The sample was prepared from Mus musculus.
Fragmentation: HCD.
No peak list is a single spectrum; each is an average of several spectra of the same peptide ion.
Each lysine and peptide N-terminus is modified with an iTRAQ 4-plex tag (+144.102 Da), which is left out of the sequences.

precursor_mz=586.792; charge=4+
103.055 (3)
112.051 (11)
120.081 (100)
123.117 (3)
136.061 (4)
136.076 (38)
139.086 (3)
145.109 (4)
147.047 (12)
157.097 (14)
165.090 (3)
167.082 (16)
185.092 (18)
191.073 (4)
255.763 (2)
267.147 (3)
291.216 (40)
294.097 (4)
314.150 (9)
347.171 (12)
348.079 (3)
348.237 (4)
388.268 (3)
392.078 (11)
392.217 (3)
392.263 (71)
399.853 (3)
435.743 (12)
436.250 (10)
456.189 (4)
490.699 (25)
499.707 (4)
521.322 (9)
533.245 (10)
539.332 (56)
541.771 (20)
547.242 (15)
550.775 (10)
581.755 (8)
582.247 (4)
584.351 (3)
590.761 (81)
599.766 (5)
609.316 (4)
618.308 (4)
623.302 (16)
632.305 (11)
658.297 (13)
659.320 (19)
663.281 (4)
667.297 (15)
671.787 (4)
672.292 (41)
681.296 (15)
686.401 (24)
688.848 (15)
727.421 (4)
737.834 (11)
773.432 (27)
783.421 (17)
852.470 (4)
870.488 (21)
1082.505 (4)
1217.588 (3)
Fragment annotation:
291.216: y1
392.263: y2
539.332: y3
686.401: y4
773.432: y5
870.488: y6
435.743: y6^2+
347.171: b2
456.189: b7^2+
499.707: b8^2+
599.766: b10^2+
681.296: b11^2+
737.834: b12^2+
521.322: y3-H2O
852.470: y6-H2O
659.320: b5-H3PO4
490.699: b8-H2O^2+
547.242: b9-H2O^2+
550.775: b10-H3PO4^2+
590.761: b10-H2O^2+
632.305: b11-H3PO4^2+
672.292: b11-H2O^2+
688.848: b12-H3PO4^2+
157.097: internal-PS-CO
167.082: internal-PS-H2O
185.092: internal-PS
120.081: imm(F)
136.076: imm(Y)
145.109: whole tag
436.250: y6^2+ M+1
First choice: SDSRS[Phospho]PGSISYLPSFFTK, probability 75%; SDS[Phospho]RSPGSISYLPSFFTK, probability 15%; SDSRSPGS[Phospho]ISYLPSFFTK, probability 5%
Protein: Nuclear receptor corepressor 1 (Ncor1, Q60974); Residues: 2194-2211